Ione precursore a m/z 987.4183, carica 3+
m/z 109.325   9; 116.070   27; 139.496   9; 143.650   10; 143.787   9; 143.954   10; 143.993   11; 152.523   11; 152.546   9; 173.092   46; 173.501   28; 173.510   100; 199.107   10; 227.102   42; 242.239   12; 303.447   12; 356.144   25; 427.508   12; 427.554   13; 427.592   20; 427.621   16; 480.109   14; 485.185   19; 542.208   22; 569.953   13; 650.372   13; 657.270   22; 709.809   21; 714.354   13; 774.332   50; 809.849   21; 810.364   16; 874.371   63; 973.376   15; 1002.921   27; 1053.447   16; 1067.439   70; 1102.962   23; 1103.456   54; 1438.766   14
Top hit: [+229.1629]-REEEEEEEEEAEAGEEAVPEEEGP, highly likely, 90%
Mass error: -2.9 ppm
Bond coverage: 10 of 23
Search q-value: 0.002
Protein: Chromogranin-A (CHGA, P10645)
Position in protein: 227-250
Protein's organism: Homo sapiens
Measured neutral mass: 2959.233 Da
Cleavage: one end was not made by the enzyme
Marked peaks: 1067.439 b16++, 874.371 b12++, 1103.456 b17++ M+1, 774.332 b10++, 173.092 y2, 227.102 int PE, 116.070 y1, 1002.921 b15++, 356.144 int PEE, 1102.962 b17++, 542.208 y5-H2O, 657.270 y6, 709.809 b9++, 809.849 b11++, 485.185 int PEEE, 199.107 int PE-CO

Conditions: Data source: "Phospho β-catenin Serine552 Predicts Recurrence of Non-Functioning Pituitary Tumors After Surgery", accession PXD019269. Taxonomy: Homo sapiens. Sample details: material: pituitary tumour tissue; clinical group: non-functioning pituitary tumour; extract: TiO2 phosphopeptide enrichment; tmt channels: non-invasive/non-recurrent (126), invasive (127, 129), recurrent (130); fraction: bRPLC fraction 1. Proteins were digested with trypsin. Instrument: LTQ Orbitrap, HCD.